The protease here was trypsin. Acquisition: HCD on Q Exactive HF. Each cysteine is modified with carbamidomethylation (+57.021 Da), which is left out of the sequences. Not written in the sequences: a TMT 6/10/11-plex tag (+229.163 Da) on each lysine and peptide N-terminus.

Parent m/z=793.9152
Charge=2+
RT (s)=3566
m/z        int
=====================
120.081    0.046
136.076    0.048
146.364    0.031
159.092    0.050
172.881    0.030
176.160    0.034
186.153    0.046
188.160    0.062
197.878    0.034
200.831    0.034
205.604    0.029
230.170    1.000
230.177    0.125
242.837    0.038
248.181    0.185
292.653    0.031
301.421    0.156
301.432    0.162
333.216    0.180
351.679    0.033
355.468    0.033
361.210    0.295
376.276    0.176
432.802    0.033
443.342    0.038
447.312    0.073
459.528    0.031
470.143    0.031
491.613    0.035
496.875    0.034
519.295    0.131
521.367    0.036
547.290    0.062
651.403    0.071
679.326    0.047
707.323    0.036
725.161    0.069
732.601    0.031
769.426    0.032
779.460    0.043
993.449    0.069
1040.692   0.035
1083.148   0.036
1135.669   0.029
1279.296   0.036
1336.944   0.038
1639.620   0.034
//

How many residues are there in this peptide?
9 residues.

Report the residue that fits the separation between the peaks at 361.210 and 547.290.
That is a gap of 186.080, so it matches tryptophan (W) (residue mass 186.079).

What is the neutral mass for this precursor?
1585.816 Da, i.e. (m/z − 1.00728) × 2.

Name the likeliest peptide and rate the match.
MWCTQGFAK
Reliability: very strong, 99%
Other contenders: n/a

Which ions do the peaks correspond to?
230.17: whole tag, 361.21: b1, 333.22: a1, 376.28: y1, 519.30: a2, 447.31: y2, 651.40: y4, 993.45: b6, 547.29: b2, 159.09: immonium W, 679.33: a3, 120.08: immonium F, 779.46: y5, 707.32: b3